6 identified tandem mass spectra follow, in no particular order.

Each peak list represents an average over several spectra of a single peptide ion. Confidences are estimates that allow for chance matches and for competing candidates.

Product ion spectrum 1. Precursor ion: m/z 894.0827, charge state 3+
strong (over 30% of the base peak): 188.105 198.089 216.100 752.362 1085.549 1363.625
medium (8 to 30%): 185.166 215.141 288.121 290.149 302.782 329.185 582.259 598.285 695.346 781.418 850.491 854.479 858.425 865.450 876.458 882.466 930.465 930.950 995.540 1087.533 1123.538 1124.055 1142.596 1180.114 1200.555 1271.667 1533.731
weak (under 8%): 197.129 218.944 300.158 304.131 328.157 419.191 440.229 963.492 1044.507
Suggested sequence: [+100.0160]-SALTEGLEVM[+15.9949]GIYDGYLGLYEDR
Estimated probability: 90%
Chemical formula: C118H178N26O43S | Share of listed intensity explained: 33% | Taxon: Escherichia coli | Order not shown by the fragments: S1-M10, G11-I12, G15-Y16, D22-R23
Marked peaks: 1363.625: y(11), 752.362: y(6), 1085.549: y(9), 865.450: y(7), 582.259: y(4), 290.149: y(2), 1200.555: y(10), 695.346: y(5), 1533.731: y(13), 288.121: TEG internal, 300.158: EGL internal, 304.131: VM[+15.9949]G internal, 419.191: y(3)

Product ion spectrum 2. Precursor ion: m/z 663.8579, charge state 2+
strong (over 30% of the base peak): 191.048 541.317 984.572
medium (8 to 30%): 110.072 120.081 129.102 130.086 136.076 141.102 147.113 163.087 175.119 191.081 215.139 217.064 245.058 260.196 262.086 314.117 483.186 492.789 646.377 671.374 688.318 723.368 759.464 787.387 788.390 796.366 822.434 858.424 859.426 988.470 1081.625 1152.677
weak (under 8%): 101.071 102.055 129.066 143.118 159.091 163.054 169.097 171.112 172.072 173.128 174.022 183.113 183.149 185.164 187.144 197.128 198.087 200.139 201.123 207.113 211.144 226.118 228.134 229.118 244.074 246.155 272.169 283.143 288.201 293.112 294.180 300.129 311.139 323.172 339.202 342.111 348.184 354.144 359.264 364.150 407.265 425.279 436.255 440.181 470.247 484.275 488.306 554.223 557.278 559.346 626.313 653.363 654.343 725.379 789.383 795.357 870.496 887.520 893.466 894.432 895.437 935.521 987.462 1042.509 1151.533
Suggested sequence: [+43.0058]-MAPPQISAEVLK
Estimated probability: 99%
Chemical formula: C58H99N15O18S | Share of listed intensity explained: 34% | Taxon: Escherichia coli | Order not shown by the fragments: M1-A2
Marked peaks: 541.317: y(10)^2, 984.572: y(9), 1081.625: y(10), 492.789: y(9)^2, 147.113: y(1), 129.102: y(1)-18, 646.377: y(6), 759.464: y(7), 130.086: y(1)-17, 260.196: y(2), 323.172: PPQ internal, 101.071: imm(Q), 887.520: y(8), 102.055: imm(E), 436.255: PPQI internal, 359.264: y(3), 339.202: PQI internal, 488.306: y(4), 559.346: y(5), 484.275: y(9)-17^2, 626.313: PQISAE internal, 870.496: y(8)-17

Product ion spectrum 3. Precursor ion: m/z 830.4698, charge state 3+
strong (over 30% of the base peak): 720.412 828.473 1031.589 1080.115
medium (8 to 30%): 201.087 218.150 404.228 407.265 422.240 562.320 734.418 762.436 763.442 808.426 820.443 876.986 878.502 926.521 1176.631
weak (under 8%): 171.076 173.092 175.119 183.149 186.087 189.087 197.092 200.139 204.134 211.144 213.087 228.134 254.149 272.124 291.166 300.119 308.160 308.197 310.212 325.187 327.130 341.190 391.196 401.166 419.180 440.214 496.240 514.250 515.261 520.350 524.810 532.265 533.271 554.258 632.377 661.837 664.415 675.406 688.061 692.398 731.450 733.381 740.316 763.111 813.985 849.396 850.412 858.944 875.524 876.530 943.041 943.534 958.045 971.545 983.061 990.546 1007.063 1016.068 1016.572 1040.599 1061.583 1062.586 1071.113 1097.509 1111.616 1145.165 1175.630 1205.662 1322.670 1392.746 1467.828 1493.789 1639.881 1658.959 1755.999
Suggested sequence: CVKPPIVIGDISRPAPITVEWAK
Estimated probability: 99%
Chemical formula: C115H189N29O30S | Share of listed intensity explained: 55% | Taxon: Escherichia coli | Order not shown by the fragments: C1-V2, G9-D10, I11-R13, P14-I17, T18-V19, A22-K23
Marked peaks: 720.412: b(7)-17, 1080.115: y(20)^2, 1031.589: y(19)^2, 926.521: y(17)^2, 763.442: y(21)^3 iso1, 876.986: y(16)^2, 404.228: y(3), 820.443: y(15)^2, 734.418: y(13)^2, 218.150: y(2), 407.265: PPIV internal, 308.160: y(5)-17^2, 763.111: y(21)^3, 211.144: PI internal, 183.149: PI-28 internal, 983.061: y(18)^2, 308.197: PPI internal, 1111.616: y(10), 533.271: y(4), 520.350: PPIVI internal, 310.212: PIV internal, 1071.113: y(20)-18^2, 341.190: SRP internal, 1639.881: y(15), 515.261: y(4)-18, 733.381: y(6), 200.139: y(2)-18, 1205.662: b(12)-17, 1467.828: y(13)

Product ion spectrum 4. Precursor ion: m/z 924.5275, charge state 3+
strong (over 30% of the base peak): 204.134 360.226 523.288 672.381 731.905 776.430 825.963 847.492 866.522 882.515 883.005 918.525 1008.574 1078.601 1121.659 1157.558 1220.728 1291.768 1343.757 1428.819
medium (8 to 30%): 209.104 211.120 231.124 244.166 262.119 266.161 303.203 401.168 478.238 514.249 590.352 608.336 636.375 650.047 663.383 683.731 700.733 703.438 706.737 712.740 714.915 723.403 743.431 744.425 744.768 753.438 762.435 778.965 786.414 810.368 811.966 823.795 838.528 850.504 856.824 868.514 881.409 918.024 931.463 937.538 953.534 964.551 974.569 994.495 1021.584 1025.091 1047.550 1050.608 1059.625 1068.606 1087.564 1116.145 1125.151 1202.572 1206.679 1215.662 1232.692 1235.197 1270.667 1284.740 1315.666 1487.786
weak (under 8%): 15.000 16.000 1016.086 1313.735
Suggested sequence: [+57.0215]-ARIAGINIPDHKHAVIALTSIYGVGK
Estimated probability: 99%
Chemical formula: C125H207N37O34 | Share of listed intensity explained: 69% | Taxon: Escherichia coli | Order not shown by the fragments: A1-N7, P9-D10, G25-K26
Marked peaks: 1078.601: b(10), 672.381: b(12)^2, 731.905: b(13)-18^2, 204.134: y(2), 918.525: parent-18^3, 776.430: b(14)^2, 825.963: b(15)^2, 1428.819: y(14), 866.522: b(8), 1291.768: y(13), 523.288: y(5), 1121.659: y(11), 360.226: y(4), 1008.574: y(10), 1220.728: y(12), 882.515: b(16)^2, 847.492: y(16)^2, 883.005: b(16)^2 iso1, 1343.757: b(12), 918.024: b(17)^2, 974.569: b(18)^2, 1235.197: b(23)^2, 1215.662: b(11), 714.915: y(14)^2, 723.403: y(7), 838.528: a(8), 937.538: y(9), 303.203: y(3), 753.438: b(7), 1116.145: b(21)-18^2, 1068.606: b(20)^2, 1206.679: b(22)^2, 1125.151: b(21)^2, 1025.091: b(19)^2, 953.534: y(18)^2, 266.161: HK internal, 608.336: b(11)^2, 209.104: HA internal, 478.238: PDHK internal, 1050.608: a(10), 778.965: y(15)^2, 636.375: y(6), 663.383: b(12)-18^2, 1016.086: b(19)-18^2

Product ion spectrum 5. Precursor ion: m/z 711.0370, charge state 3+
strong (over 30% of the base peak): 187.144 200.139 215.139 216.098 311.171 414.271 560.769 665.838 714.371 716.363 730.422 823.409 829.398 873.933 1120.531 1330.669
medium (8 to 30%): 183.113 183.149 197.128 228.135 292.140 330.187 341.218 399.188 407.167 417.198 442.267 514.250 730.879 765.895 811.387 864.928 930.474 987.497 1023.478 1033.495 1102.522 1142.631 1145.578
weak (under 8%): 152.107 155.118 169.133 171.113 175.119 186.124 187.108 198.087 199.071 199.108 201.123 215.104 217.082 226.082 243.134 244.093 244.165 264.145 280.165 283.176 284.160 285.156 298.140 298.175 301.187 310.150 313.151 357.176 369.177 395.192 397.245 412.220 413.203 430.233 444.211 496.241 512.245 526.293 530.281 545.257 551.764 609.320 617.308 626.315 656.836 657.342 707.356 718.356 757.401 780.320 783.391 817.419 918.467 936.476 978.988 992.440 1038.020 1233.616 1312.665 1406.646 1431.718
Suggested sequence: ITNITDVTPIPHNGC[+58.0055]RPPK
Estimated probability: 90%
Chemical formula: C92H151N27O29S | Share of listed intensity explained: 21% | Taxon: Escherichia coli | Order not shown by the fragments: I1-T2, N3-I4, T5-H12, N13-R16, P18-K19
Marked peaks: 311.171: b(3)-18, 829.398: y(7), 215.139: b(2), 187.144: a(2), 414.271: a(4), 197.128: b(2)-18, 341.218: y(3), 442.267: b(4), 301.187: a(3), 244.165: y(2), 171.113: y(3)^2

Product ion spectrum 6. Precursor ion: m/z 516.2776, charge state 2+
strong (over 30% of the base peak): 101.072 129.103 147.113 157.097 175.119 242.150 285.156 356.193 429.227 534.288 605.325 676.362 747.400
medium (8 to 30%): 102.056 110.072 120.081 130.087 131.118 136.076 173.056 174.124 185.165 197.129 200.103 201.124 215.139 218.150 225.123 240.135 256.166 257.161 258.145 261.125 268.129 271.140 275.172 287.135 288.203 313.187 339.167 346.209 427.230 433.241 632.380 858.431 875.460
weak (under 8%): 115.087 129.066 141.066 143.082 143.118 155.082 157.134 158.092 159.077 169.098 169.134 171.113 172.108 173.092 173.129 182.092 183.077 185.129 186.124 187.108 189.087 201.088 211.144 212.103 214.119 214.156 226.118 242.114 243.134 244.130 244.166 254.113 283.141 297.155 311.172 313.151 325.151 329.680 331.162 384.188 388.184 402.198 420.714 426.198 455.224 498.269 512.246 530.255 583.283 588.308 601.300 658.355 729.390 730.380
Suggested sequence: [+43.0058]-LQAAATSAQK
Estimated probability: 99%
Chemical formula: C42H74N14O16 | Share of listed intensity explained: 64% | Taxon: Escherichia coli | Order not shown by the fragments: none
Marked peaks: 129.103: a(1), 747.400: y(8), 285.156: b(2), 676.362: y(7), 605.325: y(6), 101.072: imm(Q), 356.193: b(3), 534.288: y(5), 157.097: b(1), 429.227: y(9)-18^2, 147.113: y(1), 433.241: y(4), 130.087: y(1)-17, 346.209: y(3), 257.161: a(2), 258.145: y(2)-17, 275.172: y(2), 858.431: y(9)-17, 268.129: b(2)-17, 200.103: QA internal, 271.140: QAA internal, 427.230: b(4), 339.167: b(3)-17, 875.460: y(9), 287.135: SAQ internal, 155.082: AT-18 internal, 143.082: AA internal, 214.119: AAA internal, 498.269: b(5), 226.118: AAT-18 internal, 115.087: AA-28 internal, 159.077: SA internal, 729.390: y(8)-18, 172.108: QA-28 internal, 658.355: y(7)-18, 730.380: y(8)-17, 388.184: TSAQ internal, 173.092: AT internal, 329.680: y(7)-18^2, 331.162: AATS internal, 244.130: AAT internal, 189.087: TS internal, 141.066: SA-18 internal

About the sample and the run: The analysed material came from Escherichia coli. Ions fragmented via HCD.